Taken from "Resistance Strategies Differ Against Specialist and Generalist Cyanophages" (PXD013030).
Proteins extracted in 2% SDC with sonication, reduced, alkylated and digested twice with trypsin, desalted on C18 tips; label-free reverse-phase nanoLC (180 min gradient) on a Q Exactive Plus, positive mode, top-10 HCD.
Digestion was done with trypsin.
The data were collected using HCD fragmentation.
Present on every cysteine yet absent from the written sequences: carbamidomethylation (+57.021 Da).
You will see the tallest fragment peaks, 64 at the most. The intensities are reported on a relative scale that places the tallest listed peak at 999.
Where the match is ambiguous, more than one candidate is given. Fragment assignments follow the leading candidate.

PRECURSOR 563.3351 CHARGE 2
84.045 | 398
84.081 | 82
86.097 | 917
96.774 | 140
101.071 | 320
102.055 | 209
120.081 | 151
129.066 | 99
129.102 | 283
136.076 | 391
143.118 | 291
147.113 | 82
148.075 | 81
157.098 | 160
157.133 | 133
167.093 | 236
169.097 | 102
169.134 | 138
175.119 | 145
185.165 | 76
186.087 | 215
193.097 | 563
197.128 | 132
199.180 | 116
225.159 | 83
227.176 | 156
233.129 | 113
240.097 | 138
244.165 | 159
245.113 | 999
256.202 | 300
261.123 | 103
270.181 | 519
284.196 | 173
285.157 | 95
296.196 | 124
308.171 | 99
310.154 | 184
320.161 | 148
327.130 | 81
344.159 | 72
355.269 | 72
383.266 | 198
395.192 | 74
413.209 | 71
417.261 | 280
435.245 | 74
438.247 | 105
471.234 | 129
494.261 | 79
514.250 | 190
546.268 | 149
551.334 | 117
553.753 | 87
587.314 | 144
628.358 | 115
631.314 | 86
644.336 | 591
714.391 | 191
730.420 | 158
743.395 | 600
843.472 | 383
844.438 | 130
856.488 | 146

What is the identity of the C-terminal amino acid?
Lysine, written K.

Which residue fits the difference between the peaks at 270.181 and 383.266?
Spacing 113.085 -> leucine or isoleucine (L/I), residue mass 113.084.

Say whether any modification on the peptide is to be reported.
No, there is none to report.

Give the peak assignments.
147.11 = y1 | 587.31 = y6 | 644.34 = y7 | 856.49 = y9 | 157.10 = b2 | 270.18 = b3 | 383.27 = b4 | 285.16 = y6-H2O 2+ | 129.10 = a2 | 355.27 = a4 | 344.16 = QGTG internal | 84.05 = Imm-Q-NH3 | 84.08 = Imm-K-NH3 | 86.10 = Imm-L/I | 101.07 = Imm-Q

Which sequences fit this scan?
1. GVLLVGPQGTGK (99%)

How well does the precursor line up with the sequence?
Theory gives m/z 563.3350; the error is then +0.3 ppm.

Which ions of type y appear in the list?
y1, y6, y7 and y9.

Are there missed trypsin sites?
Missed cleavages: none.

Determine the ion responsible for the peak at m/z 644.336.
m/z 644.336 is assigned as y7, that is, the last 7 residues (GPQGTGK), charge 1+.